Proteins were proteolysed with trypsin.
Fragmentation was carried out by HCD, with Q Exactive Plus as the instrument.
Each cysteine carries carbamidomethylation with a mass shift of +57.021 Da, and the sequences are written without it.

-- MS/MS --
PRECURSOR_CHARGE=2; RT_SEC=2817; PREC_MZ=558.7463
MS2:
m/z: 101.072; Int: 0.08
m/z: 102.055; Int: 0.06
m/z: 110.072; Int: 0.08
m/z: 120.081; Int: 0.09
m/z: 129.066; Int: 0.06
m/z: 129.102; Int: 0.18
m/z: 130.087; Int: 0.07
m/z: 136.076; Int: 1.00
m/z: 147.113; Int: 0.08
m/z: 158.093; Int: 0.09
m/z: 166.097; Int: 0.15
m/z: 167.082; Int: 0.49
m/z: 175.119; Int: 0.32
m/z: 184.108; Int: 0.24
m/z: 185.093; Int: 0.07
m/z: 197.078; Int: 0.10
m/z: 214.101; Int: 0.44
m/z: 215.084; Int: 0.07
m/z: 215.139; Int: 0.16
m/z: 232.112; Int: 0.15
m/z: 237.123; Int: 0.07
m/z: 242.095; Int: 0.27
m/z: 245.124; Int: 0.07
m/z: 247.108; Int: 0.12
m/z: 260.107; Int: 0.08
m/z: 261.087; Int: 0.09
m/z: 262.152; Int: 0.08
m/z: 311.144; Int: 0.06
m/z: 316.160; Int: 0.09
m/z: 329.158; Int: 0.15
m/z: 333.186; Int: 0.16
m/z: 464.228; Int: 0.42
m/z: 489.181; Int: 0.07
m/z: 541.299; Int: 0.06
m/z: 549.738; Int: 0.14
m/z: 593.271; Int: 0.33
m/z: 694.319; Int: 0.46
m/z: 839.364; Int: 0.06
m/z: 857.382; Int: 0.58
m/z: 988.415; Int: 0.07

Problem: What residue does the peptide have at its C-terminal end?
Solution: The residue is arginine (R).

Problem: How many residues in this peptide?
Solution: Length: 9 residues.

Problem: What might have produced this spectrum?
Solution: QMYTEMASR
ID confidence: 99%
Lower-ranked matches: none close

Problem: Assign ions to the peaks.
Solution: 101.072 [a1]; 102.055 [imm(E)]; 136.076 [imm(Y)]; 158.093 [y1-NH3]; 175.119 [y1]; 232.112 [a2]; 242.095 [b2-H2O]; 245.124 [y2-NH3]; 260.107 [b2]; 262.152 [y2]; 316.160 [y3-NH3]; 333.186 [y3]; 464.228 [y4]; 549.738 [parent-H2O++]; 593.271 [y5]; 694.319 [y6]; 839.364 [y7-H2O]; 857.382 [y7]; 988.415 [y8]